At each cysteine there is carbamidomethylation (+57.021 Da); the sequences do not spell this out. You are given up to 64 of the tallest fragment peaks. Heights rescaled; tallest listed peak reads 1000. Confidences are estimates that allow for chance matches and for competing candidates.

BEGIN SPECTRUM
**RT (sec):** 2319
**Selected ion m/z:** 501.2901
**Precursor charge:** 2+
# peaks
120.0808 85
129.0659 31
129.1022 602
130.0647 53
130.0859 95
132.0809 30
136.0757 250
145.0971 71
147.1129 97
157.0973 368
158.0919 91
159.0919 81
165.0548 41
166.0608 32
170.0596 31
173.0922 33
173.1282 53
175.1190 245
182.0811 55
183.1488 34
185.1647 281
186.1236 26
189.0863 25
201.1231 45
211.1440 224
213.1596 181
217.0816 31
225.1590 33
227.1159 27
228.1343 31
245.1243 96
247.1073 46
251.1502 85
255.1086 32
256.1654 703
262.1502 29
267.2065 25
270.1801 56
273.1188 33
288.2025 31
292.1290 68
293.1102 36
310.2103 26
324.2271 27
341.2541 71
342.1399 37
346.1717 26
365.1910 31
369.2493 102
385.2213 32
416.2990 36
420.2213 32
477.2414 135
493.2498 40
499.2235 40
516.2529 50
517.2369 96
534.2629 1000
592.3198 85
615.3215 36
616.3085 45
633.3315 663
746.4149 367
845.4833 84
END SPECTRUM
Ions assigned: 129.10 a2, 157.10 b2, 158.09 y1-NH3, 175.12 y1, 185.16 internal-VL-CO, 189.09 internal-TS, 213.16 internal-VL, 245.12 y2-NH3, 256.17 b3, 262.15 y2, 270.18 internal-LVG, 273.12 internal-GGGT, 341.25 a4, 346.17 y3-NH3, 369.25 b4, 420.22 y4, 477.24 y5, 516.25 y6-H2O, 517.24 y6-NH3, 534.26 y6, 615.32 y7-H2O, 616.31 y7-NH3, 633.33 y7, 746.41 y8, 845.48 y9
Proposed sequence: GVVLVGGGTSR - high, 99%
PTMs: none | Elemental formula: C42H76N14O14 | Calculated monoisotopic mass: 1000.5665 Da | Mass error: -0.9 ppm | Matched intensity: 71% | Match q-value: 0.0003 | Protein match: Tyrosine--tRNA ligase (tyrS, Q73PD8) | Order not fixed by the main ion series: G1-V2, G8-T9

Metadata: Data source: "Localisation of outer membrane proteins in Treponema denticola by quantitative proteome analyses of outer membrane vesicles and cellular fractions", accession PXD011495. Species of origin: Treponema denticola ATCC 35405. Sample details: strain: ATCC 35405. Enzyme used for proteolysis: trypsin. MS/MS acquired on Q Exactive.